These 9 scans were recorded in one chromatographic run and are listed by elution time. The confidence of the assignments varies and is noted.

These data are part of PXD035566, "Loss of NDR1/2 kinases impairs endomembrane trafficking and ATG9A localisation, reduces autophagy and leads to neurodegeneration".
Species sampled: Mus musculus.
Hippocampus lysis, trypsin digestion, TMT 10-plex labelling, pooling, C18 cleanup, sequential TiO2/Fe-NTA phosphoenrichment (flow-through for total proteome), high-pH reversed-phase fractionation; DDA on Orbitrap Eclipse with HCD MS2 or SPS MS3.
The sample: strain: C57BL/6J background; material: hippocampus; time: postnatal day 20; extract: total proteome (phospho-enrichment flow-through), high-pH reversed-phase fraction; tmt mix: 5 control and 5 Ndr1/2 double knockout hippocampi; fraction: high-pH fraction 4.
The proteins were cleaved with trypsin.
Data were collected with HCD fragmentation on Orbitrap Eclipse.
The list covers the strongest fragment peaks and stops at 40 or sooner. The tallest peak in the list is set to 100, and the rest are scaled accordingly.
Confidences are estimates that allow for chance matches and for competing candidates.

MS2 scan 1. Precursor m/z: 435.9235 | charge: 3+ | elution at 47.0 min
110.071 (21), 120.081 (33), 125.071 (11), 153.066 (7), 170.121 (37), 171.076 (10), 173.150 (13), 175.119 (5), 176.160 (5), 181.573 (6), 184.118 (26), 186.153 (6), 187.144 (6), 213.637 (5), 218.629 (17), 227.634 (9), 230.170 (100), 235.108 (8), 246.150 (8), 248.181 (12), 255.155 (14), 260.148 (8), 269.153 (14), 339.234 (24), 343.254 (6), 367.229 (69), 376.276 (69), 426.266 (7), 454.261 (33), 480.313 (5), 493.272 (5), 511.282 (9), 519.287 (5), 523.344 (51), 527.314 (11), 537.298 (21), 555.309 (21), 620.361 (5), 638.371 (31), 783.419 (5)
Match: (tmt)-HSTLDFK(tmt), confident
Annotation:
110.071: Imm-H
120.081: Imm-F
184.118: b1++
218.629: b2-H2O++
227.634: b2++
230.170: tag ion
269.153: b3-H2O++
339.234: a1
367.229: b1
376.276: y1
426.266: a2
454.261: b2
523.344: y2
527.314: a3
537.298: b3-H2O
555.309: b3
620.361: y3-H2O
638.371: y3
783.419: b5

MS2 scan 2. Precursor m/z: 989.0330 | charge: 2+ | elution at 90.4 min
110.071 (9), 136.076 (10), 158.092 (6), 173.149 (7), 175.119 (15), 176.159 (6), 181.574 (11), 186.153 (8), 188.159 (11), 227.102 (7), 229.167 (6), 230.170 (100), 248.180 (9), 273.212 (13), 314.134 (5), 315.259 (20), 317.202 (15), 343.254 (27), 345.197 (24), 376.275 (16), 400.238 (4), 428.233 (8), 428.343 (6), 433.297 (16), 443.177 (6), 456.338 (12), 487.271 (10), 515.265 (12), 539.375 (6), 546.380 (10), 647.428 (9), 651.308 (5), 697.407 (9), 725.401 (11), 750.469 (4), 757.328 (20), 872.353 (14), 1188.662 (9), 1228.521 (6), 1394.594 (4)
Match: (tmt)-DM(ox)SPLPESEVTLGK(tmt), fairly confident
Annotation:
230.170: tag ion
317.202: a1
345.197: b1
376.275: y1
428.233: b2-CH4SO
433.297: y2
515.265: b3-CH4SO
546.380: y3
647.428: y4
725.401: b5-CH4SO
1188.662: y9

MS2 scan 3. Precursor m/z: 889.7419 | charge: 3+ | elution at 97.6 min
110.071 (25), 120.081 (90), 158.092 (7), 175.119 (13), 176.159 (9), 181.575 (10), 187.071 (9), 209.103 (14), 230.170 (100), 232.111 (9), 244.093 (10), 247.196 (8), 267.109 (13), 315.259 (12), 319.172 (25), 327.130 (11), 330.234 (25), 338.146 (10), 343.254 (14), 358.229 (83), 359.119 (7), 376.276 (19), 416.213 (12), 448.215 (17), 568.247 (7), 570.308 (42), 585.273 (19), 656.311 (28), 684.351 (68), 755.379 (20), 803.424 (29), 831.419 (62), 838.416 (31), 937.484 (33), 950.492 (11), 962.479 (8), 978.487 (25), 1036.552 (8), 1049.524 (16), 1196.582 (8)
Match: (tmt)-QPDNFFAGGEDC(cam)VVM(ox)VAHESGR, confident
Annotation:
110.071: Imm-H
120.081: Imm-F
158.092: y1-NH3
175.119: y1
187.071: internal GE
209.103: internal AH
230.170: tag ion
244.093: internal GGE
267.109: internal HE
319.172: y3
327.130: internal PDN
330.234: a1
338.146: internal AHE
358.229: b1
359.119: internal GGED
448.215: y4
568.247: y5-NH3
570.308: b3
585.273: y5
656.311: y6
684.351: b4
755.379: y7
803.424: a5
831.419: b5
838.416: y8-CH4SO
937.484: y9-CH4SO
950.492: a6
978.487: b6
1036.552: y10-CH4SO
1049.524: b7
1196.582: y11-CH4SO

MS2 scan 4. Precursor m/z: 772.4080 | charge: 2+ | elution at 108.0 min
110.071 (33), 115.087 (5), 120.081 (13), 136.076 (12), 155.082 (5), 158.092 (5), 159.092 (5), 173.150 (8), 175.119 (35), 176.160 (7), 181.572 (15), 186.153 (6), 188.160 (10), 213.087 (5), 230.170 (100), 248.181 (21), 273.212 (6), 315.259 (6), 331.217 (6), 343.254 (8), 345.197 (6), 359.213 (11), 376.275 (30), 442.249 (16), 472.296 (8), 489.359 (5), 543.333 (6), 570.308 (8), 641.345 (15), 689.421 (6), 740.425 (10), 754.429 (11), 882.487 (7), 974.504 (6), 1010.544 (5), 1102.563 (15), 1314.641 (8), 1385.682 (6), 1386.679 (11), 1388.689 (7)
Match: (tmt)-PDQALQQMLDR, confident
Annotation:
158.092: y1-NH3
175.119: y1
230.170: tag ion
442.249: b2
570.308: b3
641.345: b4
754.429: b5
882.487: b6
974.504: y8
1010.544: b7
1102.563: y9

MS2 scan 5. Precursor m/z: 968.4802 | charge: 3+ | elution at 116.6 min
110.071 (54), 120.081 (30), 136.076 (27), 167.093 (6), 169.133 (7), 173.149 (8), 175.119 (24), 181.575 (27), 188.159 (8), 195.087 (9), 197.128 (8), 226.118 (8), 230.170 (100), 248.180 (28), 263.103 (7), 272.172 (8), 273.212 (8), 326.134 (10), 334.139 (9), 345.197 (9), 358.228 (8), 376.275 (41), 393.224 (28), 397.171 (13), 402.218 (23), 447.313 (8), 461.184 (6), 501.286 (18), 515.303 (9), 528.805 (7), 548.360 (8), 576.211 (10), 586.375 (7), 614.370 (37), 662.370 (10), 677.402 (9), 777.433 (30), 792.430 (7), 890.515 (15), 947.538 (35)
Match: (tmt)-GDVLYLGHYQSSFNWDDETAK(tmt), confident
Annotation:
110.071: Imm-H
120.081: Imm-F
136.076: Imm-Y
167.093: internal GH-CO
195.087: internal GH
230.170: tag ion
376.275: y1
402.218: b2
447.313: y2
501.286: b3
548.360: y3
586.375: a4
614.370: b4
677.402: y4
777.433: b5
792.430: y5
890.515: b6
947.538: b7

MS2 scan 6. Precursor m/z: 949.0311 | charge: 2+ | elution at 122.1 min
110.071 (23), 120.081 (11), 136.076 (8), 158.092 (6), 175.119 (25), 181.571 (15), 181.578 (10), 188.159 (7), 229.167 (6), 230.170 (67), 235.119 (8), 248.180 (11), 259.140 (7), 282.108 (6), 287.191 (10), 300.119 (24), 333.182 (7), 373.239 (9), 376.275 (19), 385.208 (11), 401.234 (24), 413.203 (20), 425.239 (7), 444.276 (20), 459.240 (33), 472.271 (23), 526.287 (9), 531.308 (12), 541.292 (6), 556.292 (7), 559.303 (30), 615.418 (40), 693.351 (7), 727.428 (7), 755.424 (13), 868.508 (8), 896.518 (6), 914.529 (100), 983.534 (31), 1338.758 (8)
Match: (tmt)-GNASPVLDPSDLILTR, confident
Annotation:
158.092: y1-NH3
175.119: y1
230.170: tag ion
259.140: y2-NH3
282.108: internal DPS-H2O
287.191: b1
300.119: internal DPS
373.239: a2
401.234: b2
413.203: internal LDPS
425.239: internal PVLD
444.276: a3
472.271: b3
526.287: internal PSDLI
531.308: a4
541.292: b4-H2O
559.303: b4
615.418: y5
727.428: a6
755.424: b6
868.508: b7
896.518: y8-H2O
914.529: y8
983.534: b8
1338.758: y12

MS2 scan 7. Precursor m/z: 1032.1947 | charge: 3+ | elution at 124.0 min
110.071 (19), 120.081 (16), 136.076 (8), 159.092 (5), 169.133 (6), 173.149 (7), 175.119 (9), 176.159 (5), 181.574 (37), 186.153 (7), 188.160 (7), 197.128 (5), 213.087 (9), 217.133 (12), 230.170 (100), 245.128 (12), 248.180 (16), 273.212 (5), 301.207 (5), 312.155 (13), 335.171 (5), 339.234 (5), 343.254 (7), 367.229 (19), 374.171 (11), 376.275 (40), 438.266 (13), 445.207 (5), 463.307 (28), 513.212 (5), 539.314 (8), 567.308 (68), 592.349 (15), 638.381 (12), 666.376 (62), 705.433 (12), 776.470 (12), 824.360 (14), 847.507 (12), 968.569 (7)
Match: (tmt)-HAEVPPGTC(cam)PVDPFEAQWAALESK(tmt), fairly confident
Annotation:
110.071: Imm-H
120.081: Imm-F
159.092: Imm-W
169.133: internal VP-CO
197.128: internal VP
213.087: internal DP
217.133: internal PF-CO
230.170: tag ion
245.128: internal PF
312.155: internal PVD
339.234: a1
367.229: b1
374.171: internal PFE
376.275: y1
438.266: b2
445.207: internal PFEA
463.307: y2
513.212: internal PPGTC(cam)
539.314: a3
567.308: b3
592.349: y3
638.381: a4
666.376: b4
705.433: y4
776.470: y5
847.507: y6

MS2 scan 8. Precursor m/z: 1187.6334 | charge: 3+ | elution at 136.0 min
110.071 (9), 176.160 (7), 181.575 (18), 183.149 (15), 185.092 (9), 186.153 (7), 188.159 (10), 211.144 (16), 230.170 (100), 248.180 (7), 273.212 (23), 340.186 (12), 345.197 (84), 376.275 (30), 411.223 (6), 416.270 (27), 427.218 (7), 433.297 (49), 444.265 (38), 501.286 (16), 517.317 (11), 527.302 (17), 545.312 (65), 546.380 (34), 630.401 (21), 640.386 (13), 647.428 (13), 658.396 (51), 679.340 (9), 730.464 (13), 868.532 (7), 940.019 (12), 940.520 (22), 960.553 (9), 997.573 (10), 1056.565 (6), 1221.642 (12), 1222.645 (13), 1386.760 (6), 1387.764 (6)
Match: (tmt)-DVTLPLEAERPLVTDMTPSLETEM(ox)TLGK(tmt), tentative / (tmt)-DVTLPLEAERPLVTDM(ox)TPSLETEMTLGK(tmt), tentative
The doubt is over which residue is modified.
Annotation (first sequence):
183.149: internal LP-CO
185.092: internal PS
211.144: internal LP
230.170: tag ion
340.186: internal PLE
345.197: b1
376.275: y1
411.223: internal PLEA
416.270: a2
427.218: internal PSLE
433.297: y2
444.265: b2
517.317: a3
527.302: b3-H2O
545.312: b3
546.380: y3
630.401: y4-NH3
640.386: b4-H2O
647.428: y4
658.396: b4
730.464: y5-CH4SO
868.532: b6
940.019: b15++
940.520: b15++ 13C
960.553: y7-CH4SO
997.573: b7
1386.760: y11-CH4SO
1387.764: y11-CH4SO 13C

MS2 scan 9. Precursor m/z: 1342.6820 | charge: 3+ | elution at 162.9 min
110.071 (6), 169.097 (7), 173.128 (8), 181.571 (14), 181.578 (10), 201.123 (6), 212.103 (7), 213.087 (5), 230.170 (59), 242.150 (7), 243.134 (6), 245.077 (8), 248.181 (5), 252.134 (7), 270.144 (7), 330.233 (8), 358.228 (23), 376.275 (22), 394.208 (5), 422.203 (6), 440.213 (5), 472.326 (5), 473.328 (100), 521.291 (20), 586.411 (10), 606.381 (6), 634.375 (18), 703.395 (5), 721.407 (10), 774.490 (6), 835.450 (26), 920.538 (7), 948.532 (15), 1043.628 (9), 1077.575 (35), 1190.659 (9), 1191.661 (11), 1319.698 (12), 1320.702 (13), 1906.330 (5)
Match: (tmt)-QYLSNLELEMDEESLQTLSLQC(cam)EPATSTLPK(tmt), fairly confident
Annotation:
169.097: internal PA
173.128: internal LS-CO
201.123: internal LS
230.170: tag ion
242.150: internal LQ
243.134: internal LE
245.077: internal DE
252.134: internal PAT-H2O
270.144: internal PAT
330.233: a1
358.228: b1
376.275: y1
473.328: y2
521.291: b2
586.411: y3
606.381: a3
634.375: b3
703.395: b4-H2O
721.407: b4
774.490: y5
835.450: b5
920.538: a6
948.532: b6
1043.628: y8
1077.575: b7
1190.659: b8
1191.661: b8 13C
1319.698: b9
1320.702: b9 13C